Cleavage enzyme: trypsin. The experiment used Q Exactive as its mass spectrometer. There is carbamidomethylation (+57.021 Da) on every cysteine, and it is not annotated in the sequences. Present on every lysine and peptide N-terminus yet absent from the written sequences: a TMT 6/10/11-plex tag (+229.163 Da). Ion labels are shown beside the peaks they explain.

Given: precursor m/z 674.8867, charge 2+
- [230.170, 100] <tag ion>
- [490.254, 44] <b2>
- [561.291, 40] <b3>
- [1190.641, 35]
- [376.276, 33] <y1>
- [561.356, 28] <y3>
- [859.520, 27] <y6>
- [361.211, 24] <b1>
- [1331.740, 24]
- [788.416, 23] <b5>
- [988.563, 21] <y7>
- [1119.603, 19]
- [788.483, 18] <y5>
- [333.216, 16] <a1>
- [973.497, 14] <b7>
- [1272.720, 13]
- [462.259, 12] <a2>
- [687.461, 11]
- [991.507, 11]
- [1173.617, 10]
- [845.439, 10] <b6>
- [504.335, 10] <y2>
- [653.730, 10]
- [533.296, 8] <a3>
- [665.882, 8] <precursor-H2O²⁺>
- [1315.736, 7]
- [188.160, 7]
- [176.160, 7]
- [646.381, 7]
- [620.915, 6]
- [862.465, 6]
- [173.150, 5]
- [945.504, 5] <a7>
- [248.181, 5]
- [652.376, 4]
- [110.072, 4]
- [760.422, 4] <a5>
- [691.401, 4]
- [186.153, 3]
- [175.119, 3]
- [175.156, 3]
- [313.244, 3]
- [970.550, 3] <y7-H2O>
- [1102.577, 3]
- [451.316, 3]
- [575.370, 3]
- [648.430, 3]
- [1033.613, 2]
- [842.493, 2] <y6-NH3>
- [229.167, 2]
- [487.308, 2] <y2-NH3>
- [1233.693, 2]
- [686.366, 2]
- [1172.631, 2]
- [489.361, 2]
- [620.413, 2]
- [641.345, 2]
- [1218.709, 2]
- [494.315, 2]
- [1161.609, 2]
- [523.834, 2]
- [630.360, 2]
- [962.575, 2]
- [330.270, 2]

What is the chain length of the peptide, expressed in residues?
A total of 8 residues.

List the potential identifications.
#1 MEALNGQK	almost certain